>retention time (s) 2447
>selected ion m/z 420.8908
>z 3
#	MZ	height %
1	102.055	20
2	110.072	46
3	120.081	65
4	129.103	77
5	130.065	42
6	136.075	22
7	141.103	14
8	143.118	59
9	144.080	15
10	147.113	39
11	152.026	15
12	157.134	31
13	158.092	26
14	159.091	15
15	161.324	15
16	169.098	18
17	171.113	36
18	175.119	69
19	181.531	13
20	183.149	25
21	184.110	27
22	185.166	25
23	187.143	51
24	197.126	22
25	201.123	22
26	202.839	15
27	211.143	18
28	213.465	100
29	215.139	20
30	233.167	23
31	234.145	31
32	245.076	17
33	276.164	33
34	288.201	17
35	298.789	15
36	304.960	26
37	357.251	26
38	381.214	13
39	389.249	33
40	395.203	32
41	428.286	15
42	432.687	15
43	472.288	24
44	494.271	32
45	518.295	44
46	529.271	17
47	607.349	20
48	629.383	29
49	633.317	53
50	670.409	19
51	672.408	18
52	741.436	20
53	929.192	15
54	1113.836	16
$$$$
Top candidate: KVDWVDEITR (firm)
Molecular formula: C56H89N15O18; Error: -0.3 ppm; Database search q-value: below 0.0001; Measured neutral mass: 1259.651 Da; Order taken from the database: K1-W4
Marked peaks:
  102.06 Imm-E
  158.09 y1-NH3
  159.09 Imm-W
  175.12 y1
  211.14 b2-NH3
  276.16 y2
  389.25 y3
  518.30 y4
  529.27 b4
  633.32 y5

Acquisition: The sample was taken from Mycobacterium tuberculosis. Conditions of this sample: material: cells; medium: Middlebrook 7H9 with OADC; extract: whole-cell lysate, in-gel trypsin digest. Proteins were cut into peptides with trypsin. The data come from Q Exactive.